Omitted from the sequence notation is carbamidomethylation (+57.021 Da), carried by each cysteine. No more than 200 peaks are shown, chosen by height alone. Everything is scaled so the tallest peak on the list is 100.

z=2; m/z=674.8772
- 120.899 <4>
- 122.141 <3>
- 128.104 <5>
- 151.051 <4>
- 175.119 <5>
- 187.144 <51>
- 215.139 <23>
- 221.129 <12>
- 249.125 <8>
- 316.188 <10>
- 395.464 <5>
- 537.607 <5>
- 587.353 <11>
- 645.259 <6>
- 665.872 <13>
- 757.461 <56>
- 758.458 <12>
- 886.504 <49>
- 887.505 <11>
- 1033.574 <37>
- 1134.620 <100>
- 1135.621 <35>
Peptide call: TITFEGLDALLR
Conf.: confident
Modified residues: none
Chemical formula: C61H101N15O19
Precursor error: +0.0 ppm
Intensity explained: 93%
Protein's organism: Ferrimicrobium acidiphilum
Observed mass: 1347.740 Da
Peptide ends: one end was not made by the enzyme
Annotated peaks: y(1) at 175.12, y(5) at 587.35, y(7) at 757.46, y(8) at 886.50, y(9) at 1033.57, y(10) at 1134.62, b(2) at 215.14, b(3) at 316.19, a(2) at 187.14, prec-H2O^2+ at 665.87, int TF-CO at 221.13, int TF at 249.13, y(7) M+1 at 758.46, y(8) M+1 at 887.51, y(10) M+1 at 1135.62

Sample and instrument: Sample: Ferrimicrobium acidiphilum DSM 19497. Sample conditions: strain: DSM 19497; material: cells. The peptides come from proteins digested with trypsin. The fragmentation method was HCD, and the measurements were made on Orbitrap Fusion.